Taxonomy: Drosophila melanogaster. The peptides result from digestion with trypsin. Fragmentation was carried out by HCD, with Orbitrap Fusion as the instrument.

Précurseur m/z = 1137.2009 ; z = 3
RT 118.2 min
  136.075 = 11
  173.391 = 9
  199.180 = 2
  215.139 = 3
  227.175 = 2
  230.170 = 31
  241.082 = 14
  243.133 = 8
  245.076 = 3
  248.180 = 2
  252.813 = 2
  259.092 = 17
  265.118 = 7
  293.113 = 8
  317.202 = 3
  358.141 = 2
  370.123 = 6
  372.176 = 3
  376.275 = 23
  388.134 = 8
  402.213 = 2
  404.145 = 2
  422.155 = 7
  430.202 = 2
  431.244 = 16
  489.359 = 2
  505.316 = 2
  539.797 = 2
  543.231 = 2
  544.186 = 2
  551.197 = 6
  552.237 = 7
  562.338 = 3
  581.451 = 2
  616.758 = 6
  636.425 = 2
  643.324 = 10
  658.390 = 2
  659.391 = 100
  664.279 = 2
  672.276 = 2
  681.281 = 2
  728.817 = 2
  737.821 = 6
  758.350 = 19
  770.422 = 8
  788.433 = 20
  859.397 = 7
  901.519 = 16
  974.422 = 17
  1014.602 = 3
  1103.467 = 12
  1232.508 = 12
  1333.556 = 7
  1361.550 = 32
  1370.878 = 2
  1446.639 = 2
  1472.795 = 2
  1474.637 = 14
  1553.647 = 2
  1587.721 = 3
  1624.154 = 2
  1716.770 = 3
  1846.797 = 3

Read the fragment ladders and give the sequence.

Precursor m/z 1137.2009, charge 3+, neutral mass 3408.581 Da.

y ladder, starting at 19.018 for water plus a proton, read from the C-terminus:
y1 376.275: +357.257 = K(+229.16)
y2 505.316: +129.041 = E
y3 562.338: +57.022 = G
y4 659.391: +97.053 = P
y5 788.433: +129.042 = E
y6 901.519: +113.086 = L/I
y7 1014.602: +113.083 = L/I
Delta mass, final y ion to intact peptide (MH+): 2394.99 = a gap that this step does not resolve

Here is the b series, read from the N-terminus and starting from a proton (1.007):
b1 317.202: +316.195 = S with the terminal +229.16
b2 431.244: +114.042 = N
b4 643.324: +212.080 = a gap (could be D + P, in either order)
b5 758.350: +115.026 = D
b6 859.397: +101.047 = T
b7 974.422: +115.025 = D
b8 1103.467: +129.045 = E
b9 1232.508: +129.041 = E
b10 1361.550: +129.042 = E
b11 1474.637: +113.087 = L/I
b12 1587.721: +113.084 = L/I
b13 1716.770: +129.049 = E

Given the precursor mass, the b ion at 1716.770 and the y ion at 1014.602 break bonds that are 679.22 apart: a gap that this step does not resolve

Result: [TMT6plex]-SN<212.080>DTDEEELLE<679.22>LLEPGEK[TMT6plex], incomplete where a mass is shown. Each L may be isoleucine.

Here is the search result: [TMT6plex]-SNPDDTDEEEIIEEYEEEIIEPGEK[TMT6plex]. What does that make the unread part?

PD weighs 212.080, for the gap of 212.080.
EYEEE weighs 679.234, for the gap of 679.22.
Calculated mass 3408.587 Da; observed 3408.581 Da.

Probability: 0.99
Marked peaks:
m/z 376.275: y1
m/z 505.316: y2
m/z 562.338: y3
m/z 659.391: y4
m/z 788.433: y5
m/z 901.519: y6
m/z 1014.602: y7
m/z 317.202: b1
m/z 431.244: b2
m/z 643.324: b4
m/z 758.350: b5
m/z 859.397: b6
m/z 974.422: b7
m/z 1103.467: b8
m/z 1232.508: b9
m/z 1361.550: b10
m/z 1474.637: b11
m/z 1587.721: b12
m/z 1716.770: b13
m/z 770.422: y5-H2O
m/z 1333.556: a10
m/z 1446.639: a11
m/z 199.180: internal II-CO
m/z 215.139: internal EI-CO
m/z 227.175: internal II
m/z 241.082: internal EE-H2O
m/z 243.133: internal EI
m/z 245.076: internal DE
m/z 259.092: internal EE
m/z 265.118: internal EY-CO
m/z 293.113: internal EY
m/z 370.123: internal EEE-H2O
m/z 372.176: internal EEI
m/z 388.134: internal EEE
m/z 404.145: internal EEY-H2O
m/z 422.155: internal EEY
m/z 544.186: internal PDDTD
m/z 551.197: internal EEYE
m/z 136.075: immonium Y
m/z 230.170: cleaved tag